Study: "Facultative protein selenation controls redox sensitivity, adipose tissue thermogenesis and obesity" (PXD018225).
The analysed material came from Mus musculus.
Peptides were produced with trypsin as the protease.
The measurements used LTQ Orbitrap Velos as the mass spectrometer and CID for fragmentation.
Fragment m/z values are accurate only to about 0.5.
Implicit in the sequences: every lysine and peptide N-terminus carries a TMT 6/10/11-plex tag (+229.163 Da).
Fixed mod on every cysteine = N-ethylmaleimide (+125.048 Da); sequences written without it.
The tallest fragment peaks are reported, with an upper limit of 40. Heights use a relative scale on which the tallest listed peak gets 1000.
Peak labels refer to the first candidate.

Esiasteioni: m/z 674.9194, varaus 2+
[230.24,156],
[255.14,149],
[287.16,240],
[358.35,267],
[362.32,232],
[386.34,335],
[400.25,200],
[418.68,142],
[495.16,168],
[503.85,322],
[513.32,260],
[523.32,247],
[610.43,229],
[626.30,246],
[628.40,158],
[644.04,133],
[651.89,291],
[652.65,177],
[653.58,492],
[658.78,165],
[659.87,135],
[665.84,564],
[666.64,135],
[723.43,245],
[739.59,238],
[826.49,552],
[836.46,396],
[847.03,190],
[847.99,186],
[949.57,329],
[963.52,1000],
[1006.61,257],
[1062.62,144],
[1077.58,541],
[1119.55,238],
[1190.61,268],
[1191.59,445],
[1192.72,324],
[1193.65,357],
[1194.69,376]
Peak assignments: 400.25 [y4], 513.32 [y5 +L], 626.30 [y6 +I], 739.59 [y7 +L], 826.49 [y8 +S], 963.52 [y9 +H], 1062.62 [y10 +V], 287.16 [b1 +G], 386.34 [b2 +V], 523.32 [b3 +H], 610.43 [b4 +S], 723.43 [b5 +L], 362.32 [b5^2], 836.46 [b6 +I], 949.57 [b7 +L], 1006.61 [b8 +G], 503.85 [b8^2], 1077.58 [b9 +A], 255.14 [y2-NH3], 358.35 [a2], 665.84 [parent-H2O^2]
Proposed sequence: GVHSLILGAPR
Conf.: 0.99
Modified residues: only the fixed ones | Precursor error: +3.9 ppm | Matched intensity: 61% | Bonds covered: 9 of 10 | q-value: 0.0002 | Neutral mass: 1347.824 Da